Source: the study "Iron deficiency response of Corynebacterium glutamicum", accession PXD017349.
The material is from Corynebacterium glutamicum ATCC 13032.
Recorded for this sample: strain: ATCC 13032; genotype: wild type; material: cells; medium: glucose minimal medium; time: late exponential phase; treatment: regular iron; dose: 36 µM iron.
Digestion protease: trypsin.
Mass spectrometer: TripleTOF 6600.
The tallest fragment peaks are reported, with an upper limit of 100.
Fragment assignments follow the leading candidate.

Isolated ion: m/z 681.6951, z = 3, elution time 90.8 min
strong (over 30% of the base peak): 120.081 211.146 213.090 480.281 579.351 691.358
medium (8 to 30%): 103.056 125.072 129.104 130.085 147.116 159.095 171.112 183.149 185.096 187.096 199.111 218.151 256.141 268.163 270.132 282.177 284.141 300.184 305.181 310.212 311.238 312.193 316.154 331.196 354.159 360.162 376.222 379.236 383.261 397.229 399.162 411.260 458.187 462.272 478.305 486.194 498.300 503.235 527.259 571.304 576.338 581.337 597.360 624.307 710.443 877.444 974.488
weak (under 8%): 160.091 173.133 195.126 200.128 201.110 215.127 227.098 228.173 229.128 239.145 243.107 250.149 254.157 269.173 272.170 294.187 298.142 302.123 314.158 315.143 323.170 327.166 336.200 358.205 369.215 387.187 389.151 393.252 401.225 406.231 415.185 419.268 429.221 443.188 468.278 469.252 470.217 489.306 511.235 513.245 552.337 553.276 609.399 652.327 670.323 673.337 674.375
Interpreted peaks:
218.15,y2 +AK
305.18,y3 +S
376.22,y4 +A
489.31,y5 +L
576.34,y6 +S
691.36,y7 +D
877.44,y8 +W
974.49,y9 +P
199.11,b2 +TP
312.19,b3 +L
411.26,b4 +V
498.30,b5 +S
597.36,b6 +V
710.44,b7 +L
129.10,y1-H2O
130.09,y1-NH3
358.21,y4-H2O
294.19,b3-H2O
393.25,b4-H2O
480.28,b5-H2O
579.35,b6-H2O
171.11,a2
183.15,internal PL-CO
211.15,internal PL
213.09,internal PD
284.14,internal PW
310.21,internal PLV
387.19,internal DSLA
609.40,internal PLVSVL
670.32,internal PWDSLA
120.08,Imm-F
159.10,Imm-W
Putative IDs:
1) TPLVSVLPDFPWDSLASAK, 0.99
Chemical formula: C96H147N21O28 | Calculated mass: 2042.0724 Da | Precursor mass error: -4.4 ppm | Share of listed intensity explained: 54% | Protein match: PLP-dependent aminotransferases (Cgl1103, Q8NRE6) | Protein's organism: Corynebacterium glutamicum | Order not fixed by the main ion series: T1-P2, P8-F10, A18-K19